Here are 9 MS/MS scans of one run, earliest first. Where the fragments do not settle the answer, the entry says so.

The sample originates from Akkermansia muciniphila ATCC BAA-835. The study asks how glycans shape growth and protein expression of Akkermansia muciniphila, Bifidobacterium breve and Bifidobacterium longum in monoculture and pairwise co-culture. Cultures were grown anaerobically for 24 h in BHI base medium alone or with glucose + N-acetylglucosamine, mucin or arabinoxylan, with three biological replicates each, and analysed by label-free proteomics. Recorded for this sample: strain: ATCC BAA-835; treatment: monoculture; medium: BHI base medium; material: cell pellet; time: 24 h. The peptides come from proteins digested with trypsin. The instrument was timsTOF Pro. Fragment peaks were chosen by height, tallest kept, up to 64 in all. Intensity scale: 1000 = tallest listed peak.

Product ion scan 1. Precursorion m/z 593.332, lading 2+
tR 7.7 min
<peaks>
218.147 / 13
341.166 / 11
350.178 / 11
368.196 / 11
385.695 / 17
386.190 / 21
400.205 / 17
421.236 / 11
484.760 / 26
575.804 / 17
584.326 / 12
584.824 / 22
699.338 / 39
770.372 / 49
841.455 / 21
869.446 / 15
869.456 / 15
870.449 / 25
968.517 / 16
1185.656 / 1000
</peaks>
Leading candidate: LRDGQEAVVAK, medium, 80%; another sequence or form, very low, 20%
Explained peaks:
<peaks>
218.147 / 13 (y2)
341.166 / 11 (b6-H2O++)
350.178 / 11 (b6++)
368.196 / 11 (b3-NH3)
385.695 / 17 (b7++)
386.190 / 21 (?)
400.205 / 17 (?)
421.236 / 11 (?)
484.760 / 26 (b9++)
575.804 / 17 (?)
584.326 / 12 (prec-H2O++)
584.824 / 22 (prec-NH3++)
699.338 / 39 (b6)
770.372 / 49 (b7)
841.455 / 21 (a8)
869.446 / 15 (b8)
869.456 / 15 (?)
870.449 / 25 (?)
968.517 / 16 (b9)
1185.656 / 1000 (prec)
</peaks>

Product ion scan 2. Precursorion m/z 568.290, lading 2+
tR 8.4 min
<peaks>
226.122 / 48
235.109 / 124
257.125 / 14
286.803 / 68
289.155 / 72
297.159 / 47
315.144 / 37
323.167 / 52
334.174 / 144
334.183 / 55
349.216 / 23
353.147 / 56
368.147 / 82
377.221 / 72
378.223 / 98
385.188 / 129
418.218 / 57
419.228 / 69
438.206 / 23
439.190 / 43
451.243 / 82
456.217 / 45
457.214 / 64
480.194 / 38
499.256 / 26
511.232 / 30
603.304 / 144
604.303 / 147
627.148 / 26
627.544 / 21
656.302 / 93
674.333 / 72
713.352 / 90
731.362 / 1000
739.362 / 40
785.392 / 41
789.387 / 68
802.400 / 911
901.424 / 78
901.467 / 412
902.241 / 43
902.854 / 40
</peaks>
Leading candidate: AYVAGANAAAEK, fairly high, 90%
Formula: C49H78N14O17 | Share of listed intensity explained: 63% | Bond coverage: 6 of 11
Explained peaks:
<peaks>
226.122 / 48 (?)
235.109 / 124 (b2)
257.125 / 14 (int. ANA)
286.803 / 68 (?)
289.155 / 72 (?)
297.159 / 47 (?)
315.144 / 37 (?)
323.167 / 52 (?)
334.174 / 144 (b3)
334.183 / 55 (?)
349.216 / 23 (?)
353.147 / 56 (?)
368.147 / 82 (?)
377.221 / 72 (?)
378.223 / 98 (?)
385.188 / 129 (?)
418.218 / 57 (?)
419.228 / 69 (?)
438.206 / 23 (?)
439.190 / 43 (?)
451.243 / 82 (y10++)
456.217 / 45 (?)
457.214 / 64 (?)
480.194 / 38 (?)
499.256 / 26 (?)
511.232 / 30 (?)
603.304 / 144 (y6)
604.303 / 147 (?)
627.148 / 26 (?)
627.544 / 21 (?)
656.302 / 93 (?)
674.333 / 72 (y7)
713.352 / 90 (y8-H2O)
731.362 / 1000 (y8)
739.362 / 40 (?)
785.392 / 41 (?)
789.387 / 68 (b9)
802.400 / 911 (y9)
901.424 / 78 (?)
901.467 / 412 (y10)
902.241 / 43 (?)
902.854 / 40 (?)
</peaks>

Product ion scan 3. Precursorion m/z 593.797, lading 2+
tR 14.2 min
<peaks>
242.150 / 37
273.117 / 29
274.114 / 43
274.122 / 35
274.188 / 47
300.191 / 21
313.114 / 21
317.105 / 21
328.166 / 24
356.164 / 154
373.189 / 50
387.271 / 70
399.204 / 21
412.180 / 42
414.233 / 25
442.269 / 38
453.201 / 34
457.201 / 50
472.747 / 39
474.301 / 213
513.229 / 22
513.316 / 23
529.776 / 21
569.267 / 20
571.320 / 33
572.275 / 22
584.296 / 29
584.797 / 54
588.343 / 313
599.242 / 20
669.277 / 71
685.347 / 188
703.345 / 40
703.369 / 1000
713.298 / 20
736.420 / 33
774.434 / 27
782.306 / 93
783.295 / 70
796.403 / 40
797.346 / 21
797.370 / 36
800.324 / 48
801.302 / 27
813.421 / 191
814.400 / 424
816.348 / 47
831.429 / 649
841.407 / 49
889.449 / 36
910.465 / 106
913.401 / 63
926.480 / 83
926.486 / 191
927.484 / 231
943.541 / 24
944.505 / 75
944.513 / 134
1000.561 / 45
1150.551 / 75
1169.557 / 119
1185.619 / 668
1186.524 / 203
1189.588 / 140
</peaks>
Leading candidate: [Glu->pyro-Glu]-EMLQDNSLVR, medium, 75%; another sequence or form, very low, 25%
Explained peaks:
<peaks>
242.150 / 37 (int. LQ)
273.117 / 29 (?)
274.114 / 43 (?)
274.122 / 35 (?)
274.188 / 47 (y2)
300.191 / 21 (int. SLV)
313.114 / 21 (?)
317.105 / 21 (?)
328.166 / 24 (a3)
356.164 / 154 (b3)
373.189 / 50 (int. MLQ)
387.271 / 70 (y3)
399.204 / 21 (?)
412.180 / 42 (?)
414.233 / 25 (int. NSLV)
442.269 / 38 (?)
453.201 / 34 (?)
457.201 / 50 (?)
472.747 / 39 (?)
474.301 / 213 (y4)
513.229 / 22 (?)
513.316 / 23 (?)
529.776 / 21 (y9-NH3++)
569.267 / 20 (?)
571.320 / 33 (y5-NH3)
572.275 / 22 (?)
584.296 / 29 (?)
584.797 / 54 (prec-H2O++)
588.343 / 313 (y5)
599.242 / 20 (b5)
669.277 / 71 (?)
685.347 / 188 (?)
703.345 / 40 (?)
703.369 / 1000 (y6)
713.298 / 20 (b6)
736.420 / 33 (?)
774.434 / 27 (?)
782.306 / 93 (b7-H2O)
783.295 / 70 (b7-NH3)
796.403 / 40 (?)
797.346 / 21 (?)
797.370 / 36 (?)
800.324 / 48 (b7)
801.302 / 27 (?)
813.421 / 191 (y7-H2O)
814.400 / 424 (y7-NH3)
816.348 / 47 (?)
831.429 / 649 (y7)
841.407 / 49 (?)
889.449 / 36 (?)
910.465 / 106 (?)
913.401 / 63 (b8)
926.480 / 83 (?)
926.486 / 191 (?)
927.484 / 231 (y8-NH3)
943.541 / 24 (?)
944.505 / 75 (?)
944.513 / 134 (y8)
1000.561 / 45 (?)
1150.551 / 75 (?)
1169.557 / 119 (?)
1185.619 / 668 (?)
1186.524 / 203 (?)
1189.588 / 140 (?)
</peaks>

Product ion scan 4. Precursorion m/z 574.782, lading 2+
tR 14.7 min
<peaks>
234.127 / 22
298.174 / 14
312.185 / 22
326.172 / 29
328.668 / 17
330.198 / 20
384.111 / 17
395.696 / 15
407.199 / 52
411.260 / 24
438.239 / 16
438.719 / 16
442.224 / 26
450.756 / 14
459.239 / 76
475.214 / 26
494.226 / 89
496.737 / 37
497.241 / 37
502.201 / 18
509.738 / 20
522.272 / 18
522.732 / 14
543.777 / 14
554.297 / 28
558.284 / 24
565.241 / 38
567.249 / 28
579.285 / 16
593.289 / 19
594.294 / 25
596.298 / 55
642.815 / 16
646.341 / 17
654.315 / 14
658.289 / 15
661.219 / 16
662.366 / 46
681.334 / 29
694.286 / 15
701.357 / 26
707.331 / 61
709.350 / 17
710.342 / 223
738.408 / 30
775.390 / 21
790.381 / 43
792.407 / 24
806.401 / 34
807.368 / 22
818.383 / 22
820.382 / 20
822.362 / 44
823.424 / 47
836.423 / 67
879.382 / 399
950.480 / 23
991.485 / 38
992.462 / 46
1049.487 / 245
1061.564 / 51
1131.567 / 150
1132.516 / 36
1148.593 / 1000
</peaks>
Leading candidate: VGIGDNVSMEK, high, 99%
Formula: C47H81N13O18S | Share of listed intensity explained: 28% | Bond coverage: 8 of 10
Explained peaks:
<peaks>
234.127 / 22 (?)
298.174 / 14 (?)
312.185 / 22 (?)
326.172 / 29 (?)
328.668 / 17 (?)
330.198 / 20 (?)
384.111 / 17 (?)
395.696 / 15 (?)
407.199 / 52 (y3)
411.260 / 24 (?)
438.239 / 16 (?)
438.719 / 16 (?)
442.224 / 26 (b5)
450.756 / 14 (?)
459.239 / 76 (?)
475.214 / 26 (?)
494.226 / 89 (y4)
496.737 / 37 (y9++)
497.241 / 37 (y9++ isotope)
502.201 / 18 (?)
509.738 / 20 (?)
522.272 / 18 (?)
522.732 / 14 (?)
543.777 / 14 (?)
554.297 / 28 (?)
558.284 / 24 (?)
565.241 / 38 (?)
567.249 / 28 (?)
579.285 / 16 (?)
593.289 / 19 (y5)
594.294 / 25 (?)
596.298 / 55 (?)
642.815 / 16 (?)
646.341 / 17 (?)
654.315 / 14 (?)
658.289 / 15 (?)
661.219 / 16 (?)
662.366 / 46 (?)
681.334 / 29 (?)
694.286 / 15 (?)
701.357 / 26 (?)
707.331 / 61 (y6)
709.350 / 17 (?)
710.342 / 223 (?)
738.408 / 30 (?)
775.390 / 21 (?)
790.381 / 43 (?)
792.407 / 24 (?)
806.401 / 34 (?)
807.368 / 22 (?)
818.383 / 22 (?)
820.382 / 20 (?)
822.362 / 44 (y7)
823.424 / 47 (?)
836.423 / 67 (?)
879.382 / 399 (y8)
950.480 / 23 (?)
991.485 / 38 (?)
992.462 / 46 (y9)
1049.487 / 245 (y10)
1061.564 / 51 (?)
1131.567 / 150 (?)
1132.516 / 36 (?)
1148.593 / 1000 (?)
</peaks>

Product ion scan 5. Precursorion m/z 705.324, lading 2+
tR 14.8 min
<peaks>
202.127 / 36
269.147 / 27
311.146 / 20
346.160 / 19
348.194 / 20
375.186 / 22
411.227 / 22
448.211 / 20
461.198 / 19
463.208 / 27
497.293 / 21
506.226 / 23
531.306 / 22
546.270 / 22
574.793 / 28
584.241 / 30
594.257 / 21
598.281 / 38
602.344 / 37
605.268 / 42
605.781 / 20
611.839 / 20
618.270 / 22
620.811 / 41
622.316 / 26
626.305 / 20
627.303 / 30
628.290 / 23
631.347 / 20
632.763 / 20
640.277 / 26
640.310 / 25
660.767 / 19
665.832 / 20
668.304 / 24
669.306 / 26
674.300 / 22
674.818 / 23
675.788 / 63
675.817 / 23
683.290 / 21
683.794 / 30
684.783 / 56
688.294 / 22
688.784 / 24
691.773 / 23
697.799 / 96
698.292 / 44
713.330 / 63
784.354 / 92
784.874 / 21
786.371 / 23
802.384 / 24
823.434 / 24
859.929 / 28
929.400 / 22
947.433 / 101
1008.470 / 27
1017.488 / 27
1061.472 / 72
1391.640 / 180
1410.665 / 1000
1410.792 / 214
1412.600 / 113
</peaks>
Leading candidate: LSFDYASNHAER, medium, 70%; another sequence or form, very low, 30%
Explained peaks:
<peaks>
202.127 / 36 (?)
269.147 / 27 (?)
311.146 / 20 (?)
346.160 / 19 (?)
348.194 / 20 (b3)
375.186 / 22 (?)
411.227 / 22 (?)
448.211 / 20 (?)
461.198 / 19 (?)
463.208 / 27 (?)
497.293 / 21 (?)
506.226 / 23 (?)
531.306 / 22 (?)
546.270 / 22 (?)
574.793 / 28 (?)
584.241 / 30 (?)
594.257 / 21 (?)
598.281 / 38 (?)
602.344 / 37 (?)
605.268 / 42 (y10++)
605.781 / 20 (?)
611.839 / 20 (?)
618.270 / 22 (b11++)
620.811 / 41 (?)
622.316 / 26 (?)
626.305 / 20 (y5)
627.303 / 30 (?)
628.290 / 23 (?)
631.347 / 20 (?)
632.763 / 20 (?)
640.277 / 26 (y11-NH3++)
640.310 / 25 (?)
660.767 / 19 (?)
665.832 / 20 (?)
668.304 / 24 (?)
669.306 / 26 (?)
674.300 / 22 (?)
674.818 / 23 (?)
675.788 / 63 (?)
675.817 / 23 (?)
683.290 / 21 (?)
683.794 / 30 (?)
684.783 / 56 (?)
688.294 / 22 (?)
688.784 / 24 (?)
691.773 / 23 (?)
697.799 / 96 (?)
698.292 / 44 (?)
713.330 / 63 (y6)
784.354 / 92 (b7)
784.874 / 21 (?)
786.371 / 23 (?)
802.384 / 24 (?)
823.434 / 24 (?)
859.929 / 28 (?)
929.400 / 22 (?)
947.433 / 101 (y8)
1008.470 / 27 (?)
1017.488 / 27 (?)
1061.472 / 72 (?)
1391.640 / 180 (?)
1410.665 / 1000 (?)
1410.792 / 214 (?)
1412.600 / 113 (?)
</peaks>

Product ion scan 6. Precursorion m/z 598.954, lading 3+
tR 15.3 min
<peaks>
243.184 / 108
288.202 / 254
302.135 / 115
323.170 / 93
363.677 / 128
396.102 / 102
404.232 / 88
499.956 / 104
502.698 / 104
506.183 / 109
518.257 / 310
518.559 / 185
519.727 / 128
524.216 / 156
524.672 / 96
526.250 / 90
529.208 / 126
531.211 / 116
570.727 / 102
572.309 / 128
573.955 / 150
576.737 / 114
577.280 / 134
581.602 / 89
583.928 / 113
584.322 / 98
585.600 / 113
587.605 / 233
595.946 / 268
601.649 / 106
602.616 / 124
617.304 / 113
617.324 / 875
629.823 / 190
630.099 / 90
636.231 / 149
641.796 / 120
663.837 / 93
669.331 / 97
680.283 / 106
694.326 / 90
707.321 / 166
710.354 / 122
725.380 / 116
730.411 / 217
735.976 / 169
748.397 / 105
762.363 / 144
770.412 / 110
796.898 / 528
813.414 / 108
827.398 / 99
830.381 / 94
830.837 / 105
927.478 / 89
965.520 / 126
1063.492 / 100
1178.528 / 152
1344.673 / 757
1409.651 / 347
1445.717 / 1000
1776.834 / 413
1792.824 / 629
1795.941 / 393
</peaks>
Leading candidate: DSFTSDKNT[Dehydrated]SLVDDIR, very low, 10%; DSFTS[Dehydrated]DKNTSLVDDIR, very low, 10%; DSFTSDKNTS[Dehydrated]LVDDIR, very low, 10%; DSFTSD[Dehydrated]KNTSLVDDIR, very low, 5%; another sequence or form, medium, 65%
The peaks do not settle the modification site.
Explained peaks for the leading candidate:
<peaks>
243.184 / 108 (?)
288.202 / 254 (y2)
302.135 / 115 (?)
323.170 / 93 (?)
363.677 / 128 (?)
396.102 / 102 (?)
404.232 / 88 (?)
499.956 / 104 (?)
502.698 / 104 (?)
506.183 / 109 (?)
518.257 / 310 (y4)
518.559 / 185 (?)
519.727 / 128 (?)
524.216 / 156 (b10-H2O++)
524.672 / 96 (?)
526.250 / 90 (?)
529.208 / 126 (?)
531.211 / 116 (?)
570.727 / 102 (?)
572.309 / 128 (?)
573.955 / 150 (?)
576.737 / 114 (?)
577.280 / 134 (?)
581.602 / 89 (?)
583.928 / 113 (?)
584.322 / 98 (?)
585.600 / 113 (?)
587.605 / 233 (?)
595.946 / 268 (?)
601.649 / 106 (?)
602.616 / 124 (?)
617.304 / 113 (?)
617.324 / 875 (y5)
629.823 / 190 (?)
630.099 / 90 (?)
636.231 / 149 (?)
641.796 / 120 (?)
663.837 / 93 (y12-H2O++)
669.331 / 97 (?)
680.283 / 106 (?)
694.326 / 90 (?)
707.321 / 166 (?)
710.354 / 122 (?)
725.380 / 116 (?)
730.411 / 217 (y6)
735.976 / 169 (?)
748.397 / 105 (?)
762.363 / 144 (?)
770.412 / 110 (?)
796.898 / 528 (y14++)
813.414 / 108 (?)
827.398 / 99 (?)
830.381 / 94 (?)
830.837 / 105 (?)
927.478 / 89 (?)
965.520 / 126 (?)
1063.492 / 100 (?)
1178.528 / 152 (b11)
1344.673 / 757 (y12)
1409.651 / 347 (?)
1445.717 / 1000 (y13)
1776.834 / 413 (?)
1792.824 / 629 (?)
1795.941 / 393 (?)
</peaks>

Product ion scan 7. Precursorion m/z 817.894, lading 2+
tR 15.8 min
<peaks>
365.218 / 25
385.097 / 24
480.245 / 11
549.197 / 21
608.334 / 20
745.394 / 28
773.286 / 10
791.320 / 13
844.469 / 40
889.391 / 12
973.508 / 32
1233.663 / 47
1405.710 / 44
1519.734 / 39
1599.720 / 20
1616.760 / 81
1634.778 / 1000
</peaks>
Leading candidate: DNGDFLEVHKDFAK, high, 99%
Formula: C73H107N19O24 | Share of listed intensity explained: 89% | Bond coverage: 9 of 13
Explained peaks:
<peaks>
365.218 / 25 (y3)
385.097 / 24 (b4-NH3)
480.245 / 11 (y4)
549.197 / 21 (b5)
608.334 / 20 (y5)
745.394 / 28 (y6)
773.286 / 10 (?)
791.320 / 13 (b7)
844.469 / 40 (y7)
889.391 / 12 (?)
973.508 / 32 (y8)
1233.663 / 47 (y10)
1405.710 / 44 (y12)
1519.734 / 39 (?)
1599.720 / 20 (?)
1616.760 / 81 (?)
1634.778 / 1000 (prec)
</peaks>

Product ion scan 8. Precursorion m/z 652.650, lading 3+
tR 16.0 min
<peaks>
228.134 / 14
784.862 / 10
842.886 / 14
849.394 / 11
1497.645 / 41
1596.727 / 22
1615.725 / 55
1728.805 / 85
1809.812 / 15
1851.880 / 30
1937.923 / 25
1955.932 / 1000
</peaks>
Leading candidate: NLLATQPGTSYSPEVVNK, carrying a calcium ion in place of two protons (+37.947 Da) at an undetermined site, low, 40%; another sequence or form, low, 60%
Explained peaks:
<peaks>
228.134 / 14 (b2)
784.862 / 10 (?)
842.886 / 14 (?)
849.394 / 11 (?)
1497.645 / 41 (b14)
1596.727 / 22 (b15)
1615.725 / 55 (y15)
1728.805 / 85 (y16)
1809.812 / 15 (b17)
1851.880 / 30 (?)
1937.923 / 25 (?)
1955.932 / 1000 (prec)
</peaks>

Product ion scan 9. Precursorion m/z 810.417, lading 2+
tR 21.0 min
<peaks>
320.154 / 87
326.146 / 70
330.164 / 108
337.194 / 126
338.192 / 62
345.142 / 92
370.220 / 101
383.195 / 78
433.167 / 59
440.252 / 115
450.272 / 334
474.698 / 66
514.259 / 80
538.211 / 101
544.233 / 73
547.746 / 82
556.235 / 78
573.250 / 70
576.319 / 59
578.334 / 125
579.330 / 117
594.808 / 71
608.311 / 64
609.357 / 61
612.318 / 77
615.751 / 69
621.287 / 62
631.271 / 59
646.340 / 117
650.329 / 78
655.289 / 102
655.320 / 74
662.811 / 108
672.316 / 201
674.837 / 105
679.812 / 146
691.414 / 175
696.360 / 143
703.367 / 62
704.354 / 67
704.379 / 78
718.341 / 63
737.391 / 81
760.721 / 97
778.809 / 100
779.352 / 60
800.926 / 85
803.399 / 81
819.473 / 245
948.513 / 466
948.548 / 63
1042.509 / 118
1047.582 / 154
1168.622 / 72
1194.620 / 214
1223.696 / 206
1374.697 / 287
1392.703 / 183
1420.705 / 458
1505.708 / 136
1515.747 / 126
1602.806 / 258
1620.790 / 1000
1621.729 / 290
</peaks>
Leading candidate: DLTENVEQLQIW[Trp->Kynurenin]K, fairly high, 90%
Formula: C71H114N18O25 | Share of listed intensity explained: 30% | Bond coverage: 8 of 12
Explained peaks:
<peaks>
320.154 / 87 (?)
326.146 / 70 (?)
330.164 / 108 (b3)
337.194 / 126 (?)
338.192 / 62 (?)
345.142 / 92 (int. TEN)
370.220 / 101 (?)
383.195 / 78 (?)
433.167 / 59 (?)
440.252 / 115 (?)
450.272 / 334 (y3)
474.698 / 66 (?)
514.259 / 80 (?)
538.211 / 101 (?)
544.233 / 73 (?)
547.746 / 82 (?)
556.235 / 78 (?)
573.250 / 70 (b5)
576.319 / 59 (?)
578.334 / 125 (y4)
579.330 / 117 (?)
594.808 / 71 (?)
608.311 / 64 (?)
609.357 / 61 (?)
612.318 / 77 (?)
615.751 / 69 (?)
621.287 / 62 (?)
631.271 / 59 (?)
646.340 / 117 (?)
650.329 / 78 (?)
655.289 / 102 (b6-NH3)
655.320 / 74 (?)
662.811 / 108 (?)
672.316 / 201 (b6)
674.837 / 105 (?)
679.812 / 146 (?)
691.414 / 175 (y5)
696.360 / 143 (y11++)
703.367 / 62 (?)
704.354 / 67 (?)
704.379 / 78 (?)
718.341 / 63 (?)
737.391 / 81 (?)
760.721 / 97 (?)
778.809 / 100 (?)
779.352 / 60 (?)
800.926 / 85 (?)
803.399 / 81 (?)
819.473 / 245 (y6)
948.513 / 466 (y7)
948.548 / 63 (?)
1042.509 / 118 (b9)
1047.582 / 154 (y8)
1168.622 / 72 (?)
1194.620 / 214 (?)
1223.696 / 206 (?)
1374.697 / 287 (y11-NH3)
1392.703 / 183 (?)
1420.705 / 458 (?)
1505.708 / 136 (?)
1515.747 / 126 (?)
1602.806 / 258 (?)
1620.790 / 1000 (?)
1621.729 / 290 (?)
</peaks>